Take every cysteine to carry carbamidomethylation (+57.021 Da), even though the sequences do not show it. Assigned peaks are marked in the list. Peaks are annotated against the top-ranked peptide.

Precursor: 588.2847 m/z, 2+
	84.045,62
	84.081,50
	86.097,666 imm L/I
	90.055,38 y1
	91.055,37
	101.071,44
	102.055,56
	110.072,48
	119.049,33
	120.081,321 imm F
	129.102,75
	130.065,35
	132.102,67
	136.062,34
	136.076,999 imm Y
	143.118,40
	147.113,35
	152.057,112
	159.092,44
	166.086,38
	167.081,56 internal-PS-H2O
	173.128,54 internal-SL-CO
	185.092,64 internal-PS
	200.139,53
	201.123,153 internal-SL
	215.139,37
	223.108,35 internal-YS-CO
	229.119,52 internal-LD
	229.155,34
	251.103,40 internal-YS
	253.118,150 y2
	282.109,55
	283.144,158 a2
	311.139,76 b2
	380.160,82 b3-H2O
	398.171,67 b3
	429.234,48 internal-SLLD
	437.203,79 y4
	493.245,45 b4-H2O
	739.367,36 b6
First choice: FYSLLDPSYA
How sure: 99%
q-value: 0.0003
Observed mass: 1174.555 Da
Cleavage: one end was not made by the enzyme
Stretches of unproven order: F1-Y2, L4-D6, P7-S8

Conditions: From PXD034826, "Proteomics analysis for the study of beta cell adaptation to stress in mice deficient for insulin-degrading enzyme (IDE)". The sample was taken from Mus musculus. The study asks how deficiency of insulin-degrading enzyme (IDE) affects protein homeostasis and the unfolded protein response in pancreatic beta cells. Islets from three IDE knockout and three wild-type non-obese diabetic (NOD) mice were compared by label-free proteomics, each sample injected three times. Experimental condition: strain: NOD; material: pancreatic islets. The sample was digested using trypsin. Instrument: timsTOF. The peak lists were processed by MaxQuant, which moves fragments of known charge to their 1+ m/z.